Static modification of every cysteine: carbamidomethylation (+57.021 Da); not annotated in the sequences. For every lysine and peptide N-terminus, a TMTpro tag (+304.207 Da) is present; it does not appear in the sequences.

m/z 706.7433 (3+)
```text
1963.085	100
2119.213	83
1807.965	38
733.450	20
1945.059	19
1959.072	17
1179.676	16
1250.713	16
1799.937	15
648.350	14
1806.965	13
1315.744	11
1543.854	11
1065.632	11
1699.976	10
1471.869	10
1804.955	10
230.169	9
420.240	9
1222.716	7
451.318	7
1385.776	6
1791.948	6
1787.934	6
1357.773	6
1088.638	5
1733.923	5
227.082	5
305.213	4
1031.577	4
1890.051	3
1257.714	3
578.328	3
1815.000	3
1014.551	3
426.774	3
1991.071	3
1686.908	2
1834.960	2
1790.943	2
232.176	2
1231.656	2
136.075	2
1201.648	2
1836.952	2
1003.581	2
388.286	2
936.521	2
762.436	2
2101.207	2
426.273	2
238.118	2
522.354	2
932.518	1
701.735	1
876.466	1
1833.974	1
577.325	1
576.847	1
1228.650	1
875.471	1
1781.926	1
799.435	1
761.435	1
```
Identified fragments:
mz,ion
451.318,y1
522.354,y2
733.450,y4
1357.773,y10
420.240,b1
648.350,b3
761.435,b4
875.471,b5
1031.577,b6
1385.776,b10
1014.551,b6-NH3
1003.581,a6
305.213,whole tag
Interpretation: DLDINRPGTVPNAK
Conf.: probable, 90%
Other possibilities: none close
Mods: only the fixed ones
Elemental formula: C80[13C]14H158N22[15N]4O28
Theoretical neutral mass: 2117.2090 Da
Error: -0.4 ppm
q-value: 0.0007
Order not fixed by the main ion series: L2-D3, P7-V10, P11-N12

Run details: The analysed material came from Rattus norvegicus. The sample: material: primary neurons. Enzyme: trypsin. Measurements were performed with Orbitrap Exploris 480 as the instrument. Peaks come from MaxQuant's processed lists, in which most multiply charged fragments are given as 1+.